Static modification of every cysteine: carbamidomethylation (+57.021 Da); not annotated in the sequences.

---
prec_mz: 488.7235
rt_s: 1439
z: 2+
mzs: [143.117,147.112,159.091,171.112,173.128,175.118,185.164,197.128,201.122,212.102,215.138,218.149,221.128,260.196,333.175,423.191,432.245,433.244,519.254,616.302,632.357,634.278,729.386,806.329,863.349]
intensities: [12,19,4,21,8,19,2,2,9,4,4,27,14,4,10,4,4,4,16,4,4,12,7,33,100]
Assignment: LGGDDWDAK, probability 99%
Elemental formula: C42H61N11O16 | Theoretical neutral mass: 975.4298 Da | Mass error: +2.7 ppm | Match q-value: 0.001 | Precursor neutral mass: 975.432 Da
Fragment ions: 143.12 (a2), 147.11 (y1), 159.09 (Imm-W), 171.11 (b2), 201.12 (y2-NH3), 218.15 (y2), 333.18 (y3), 519.25 (y4), 634.28 (y5), 806.33 (y7), 863.35 (y8)

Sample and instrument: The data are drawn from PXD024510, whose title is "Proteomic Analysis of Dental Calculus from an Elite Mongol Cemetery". Conditions of this sample: organism: Homo sapiens; material: dental calculus (archaeological); extract: SP3 protein extraction, trypsin digest. Digestion was done with trypsin. The spectra were recorded on Q Exactive.